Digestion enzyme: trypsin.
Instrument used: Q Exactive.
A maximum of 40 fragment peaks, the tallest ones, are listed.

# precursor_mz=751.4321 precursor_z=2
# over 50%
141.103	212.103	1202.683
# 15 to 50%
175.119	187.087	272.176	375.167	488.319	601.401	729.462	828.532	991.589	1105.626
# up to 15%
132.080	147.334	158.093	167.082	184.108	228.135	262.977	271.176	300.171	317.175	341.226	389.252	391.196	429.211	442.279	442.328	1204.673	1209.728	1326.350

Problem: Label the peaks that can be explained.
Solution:
175.119,y1
389.252,y3
488.319,y4
601.401,y5
729.462,y6
828.532,y7
991.589,y8
1105.626,y9
1202.683,y10
300.171,b2
158.093,y1-NH3
271.176,y2-NH3
272.176,a2
184.108,internal PN-CO
212.103,internal PN
228.135,internal VQ
375.167,internal PNY
391.196,internal YVQ

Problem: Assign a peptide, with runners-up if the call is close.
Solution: LWPNYVQLVTLR
Certainty: 0.99

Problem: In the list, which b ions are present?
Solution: b2.